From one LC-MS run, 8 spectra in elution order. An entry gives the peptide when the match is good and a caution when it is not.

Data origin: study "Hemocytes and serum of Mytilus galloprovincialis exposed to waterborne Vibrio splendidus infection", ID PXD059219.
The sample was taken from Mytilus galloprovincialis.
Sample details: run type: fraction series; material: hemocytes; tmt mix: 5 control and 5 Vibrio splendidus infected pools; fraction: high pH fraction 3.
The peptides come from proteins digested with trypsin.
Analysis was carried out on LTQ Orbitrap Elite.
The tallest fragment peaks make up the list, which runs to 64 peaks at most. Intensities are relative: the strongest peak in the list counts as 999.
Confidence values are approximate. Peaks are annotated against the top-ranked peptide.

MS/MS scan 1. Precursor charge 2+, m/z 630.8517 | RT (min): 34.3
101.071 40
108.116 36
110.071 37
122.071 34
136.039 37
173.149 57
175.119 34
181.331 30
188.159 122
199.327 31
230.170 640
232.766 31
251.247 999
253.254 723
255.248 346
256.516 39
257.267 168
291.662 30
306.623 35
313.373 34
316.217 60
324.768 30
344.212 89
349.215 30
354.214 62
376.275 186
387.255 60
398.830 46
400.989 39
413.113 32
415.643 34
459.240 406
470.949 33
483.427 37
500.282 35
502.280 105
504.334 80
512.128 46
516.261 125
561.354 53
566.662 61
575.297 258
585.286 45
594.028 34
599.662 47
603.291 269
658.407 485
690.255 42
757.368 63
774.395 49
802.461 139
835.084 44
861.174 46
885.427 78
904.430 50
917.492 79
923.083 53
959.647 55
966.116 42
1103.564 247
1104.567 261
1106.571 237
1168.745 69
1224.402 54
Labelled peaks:
376.275 y1
504.334 y2
561.354 y3
802.461 y6
917.492 y7
344.212 b1
459.240 b2
757.368 b6
885.427 b7
316.217 a1
101.071 immonium Q
230.170 tag ion
Interpretation: (+229.16)-NDPGSGQK(+229.16)
ID confidence: toss-up, 60%
Lower-ranked matches: nothing close

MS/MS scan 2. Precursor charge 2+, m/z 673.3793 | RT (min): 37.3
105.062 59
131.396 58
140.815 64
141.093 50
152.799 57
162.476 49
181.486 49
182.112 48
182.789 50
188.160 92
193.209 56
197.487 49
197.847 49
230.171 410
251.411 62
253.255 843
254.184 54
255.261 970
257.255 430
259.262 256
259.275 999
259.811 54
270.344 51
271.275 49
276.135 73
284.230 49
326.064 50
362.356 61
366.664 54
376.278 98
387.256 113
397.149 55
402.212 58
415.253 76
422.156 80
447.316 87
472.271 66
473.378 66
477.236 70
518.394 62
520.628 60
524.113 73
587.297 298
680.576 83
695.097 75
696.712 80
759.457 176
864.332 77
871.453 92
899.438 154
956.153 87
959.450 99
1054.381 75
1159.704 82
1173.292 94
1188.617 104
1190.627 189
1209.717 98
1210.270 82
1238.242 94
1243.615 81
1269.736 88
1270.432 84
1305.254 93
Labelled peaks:
376.278 y1
447.316 y2
759.457 y5
415.253 b2
472.271 b3
587.297 b4
899.438 b7
387.256 a2
871.453 a7
230.171 tag ion
Interpretation: (+229.16)-GQGDSPQAK(+229.16)
ID confidence: toss-up, 60%
Lower-ranked matches: nothing close

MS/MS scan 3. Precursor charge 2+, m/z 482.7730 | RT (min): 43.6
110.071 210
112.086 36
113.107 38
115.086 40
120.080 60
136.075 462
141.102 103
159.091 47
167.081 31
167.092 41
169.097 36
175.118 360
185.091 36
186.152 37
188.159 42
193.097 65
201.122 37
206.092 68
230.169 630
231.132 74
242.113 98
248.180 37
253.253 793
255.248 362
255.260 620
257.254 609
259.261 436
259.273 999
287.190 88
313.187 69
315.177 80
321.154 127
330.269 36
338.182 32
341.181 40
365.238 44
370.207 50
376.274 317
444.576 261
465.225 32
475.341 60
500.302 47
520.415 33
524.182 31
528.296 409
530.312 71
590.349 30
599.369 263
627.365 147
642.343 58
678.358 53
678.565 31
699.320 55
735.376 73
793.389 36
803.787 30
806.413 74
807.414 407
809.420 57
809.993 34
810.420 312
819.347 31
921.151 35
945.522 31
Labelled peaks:
175.118 y1
338.182 y2
678.358 y6
287.190 b1
528.296 b4
627.365 b5
321.154 y2-NH3
500.302 a4
599.369 a5
112.086 immonium R-NH3
136.075 immonium Y
230.169 tag ion
Interpretation: (+229.16)-GPSGVYR
ID confidence: toss-up, 50%
Lower-ranked matches: nothing close

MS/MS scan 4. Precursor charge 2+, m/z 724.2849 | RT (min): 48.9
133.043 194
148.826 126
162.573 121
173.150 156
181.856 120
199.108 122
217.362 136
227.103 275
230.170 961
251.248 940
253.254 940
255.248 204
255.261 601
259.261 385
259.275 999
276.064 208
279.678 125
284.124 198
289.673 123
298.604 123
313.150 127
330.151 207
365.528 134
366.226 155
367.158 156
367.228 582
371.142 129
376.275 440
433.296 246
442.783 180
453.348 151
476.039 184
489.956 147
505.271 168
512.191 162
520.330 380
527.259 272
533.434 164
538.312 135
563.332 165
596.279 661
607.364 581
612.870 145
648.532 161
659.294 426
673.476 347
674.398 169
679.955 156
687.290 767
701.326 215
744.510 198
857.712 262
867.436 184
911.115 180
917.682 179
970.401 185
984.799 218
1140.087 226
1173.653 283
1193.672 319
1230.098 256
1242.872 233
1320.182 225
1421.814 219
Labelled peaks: none
Interpretation: no reliable match

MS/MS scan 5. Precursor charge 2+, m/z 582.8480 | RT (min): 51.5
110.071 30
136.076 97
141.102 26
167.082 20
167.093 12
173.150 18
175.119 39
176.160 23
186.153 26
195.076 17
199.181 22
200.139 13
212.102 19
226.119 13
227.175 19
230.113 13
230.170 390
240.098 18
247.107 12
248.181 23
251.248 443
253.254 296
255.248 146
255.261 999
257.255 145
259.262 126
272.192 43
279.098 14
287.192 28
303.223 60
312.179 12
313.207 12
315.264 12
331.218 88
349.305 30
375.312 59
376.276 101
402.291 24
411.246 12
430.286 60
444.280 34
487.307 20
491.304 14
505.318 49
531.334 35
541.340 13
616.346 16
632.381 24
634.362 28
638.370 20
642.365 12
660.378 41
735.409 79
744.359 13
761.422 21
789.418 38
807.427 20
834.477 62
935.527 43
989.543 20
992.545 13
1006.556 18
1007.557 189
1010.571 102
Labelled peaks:
175.119 y1
331.218 y2
634.362 y5
735.409 y6
430.286 b2
531.334 b3
632.381 b4
834.477 b6
313.207 y2-H2O
616.346 y5-H2O
402.291 a2
230.170 tag ion
Interpretation: (+229.16)-SLTTTTRR
ID confidence: toss-up, 55%
Lower-ranked matches: nothing close

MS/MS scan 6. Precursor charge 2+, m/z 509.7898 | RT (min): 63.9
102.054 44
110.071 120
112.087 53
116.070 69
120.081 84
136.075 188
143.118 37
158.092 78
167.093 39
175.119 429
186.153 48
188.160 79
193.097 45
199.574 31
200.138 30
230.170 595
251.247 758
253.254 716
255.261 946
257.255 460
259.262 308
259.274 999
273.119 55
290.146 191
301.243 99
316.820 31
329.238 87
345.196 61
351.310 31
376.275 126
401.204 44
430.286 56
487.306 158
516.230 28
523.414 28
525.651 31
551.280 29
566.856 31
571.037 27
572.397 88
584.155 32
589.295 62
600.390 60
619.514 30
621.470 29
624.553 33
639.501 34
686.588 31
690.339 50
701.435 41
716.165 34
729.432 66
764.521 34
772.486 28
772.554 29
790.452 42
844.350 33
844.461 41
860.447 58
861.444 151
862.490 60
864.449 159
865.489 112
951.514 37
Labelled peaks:
175.119 y1
290.146 y2
589.295 y5
690.339 y6
329.238 b1
430.286 b2
487.306 b3
600.390 b4
729.432 b5
844.461 b6
158.092 y1-NH3
273.119 y2-NH3
301.243 a1
572.397 a4
701.435 a5
102.054 immonium E
112.087 immonium R-NH3
230.170 tag ion
Interpretation: (+229.16)-VTGLEDR
ID confidence: very likely, 90%
Lower-ranked matches: nothing close

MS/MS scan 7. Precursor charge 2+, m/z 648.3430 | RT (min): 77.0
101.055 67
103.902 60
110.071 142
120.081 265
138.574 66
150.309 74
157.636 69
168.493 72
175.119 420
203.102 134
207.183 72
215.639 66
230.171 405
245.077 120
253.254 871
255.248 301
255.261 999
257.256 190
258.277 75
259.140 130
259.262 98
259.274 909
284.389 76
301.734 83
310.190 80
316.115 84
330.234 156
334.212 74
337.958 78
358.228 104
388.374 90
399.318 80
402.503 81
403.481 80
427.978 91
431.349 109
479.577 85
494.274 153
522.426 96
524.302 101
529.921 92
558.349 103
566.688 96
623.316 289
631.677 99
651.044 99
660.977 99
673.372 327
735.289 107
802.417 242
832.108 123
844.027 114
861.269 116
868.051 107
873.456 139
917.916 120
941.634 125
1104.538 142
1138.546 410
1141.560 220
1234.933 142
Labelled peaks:
175.119 y1
494.274 y4
623.316 y5
358.228 b1
558.349 b3
673.372 b4
802.417 b5
873.456 b6
259.140 y2-NH3
1104.538 b8-NH3
330.234 a1
316.115 internal DEA
120.081 immonium F
230.171 tag ion
Interpretation: (+229.16)-QTVDEAFTR
ID confidence: very likely, 85%
Lower-ranked matches: nothing close

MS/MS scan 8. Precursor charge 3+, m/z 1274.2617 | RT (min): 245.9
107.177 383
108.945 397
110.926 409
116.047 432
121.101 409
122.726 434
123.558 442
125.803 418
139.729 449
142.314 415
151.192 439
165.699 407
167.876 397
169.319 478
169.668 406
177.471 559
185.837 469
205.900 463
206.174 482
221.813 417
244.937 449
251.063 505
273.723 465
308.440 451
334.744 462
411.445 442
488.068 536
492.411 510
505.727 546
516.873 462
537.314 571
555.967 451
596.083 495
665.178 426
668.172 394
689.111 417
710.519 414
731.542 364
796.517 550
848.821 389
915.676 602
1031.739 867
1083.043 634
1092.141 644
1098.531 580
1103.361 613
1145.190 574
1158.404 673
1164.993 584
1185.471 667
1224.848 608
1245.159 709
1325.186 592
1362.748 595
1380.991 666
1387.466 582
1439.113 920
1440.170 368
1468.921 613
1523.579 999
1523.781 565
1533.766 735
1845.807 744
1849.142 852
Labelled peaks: none
Interpretation: unidentified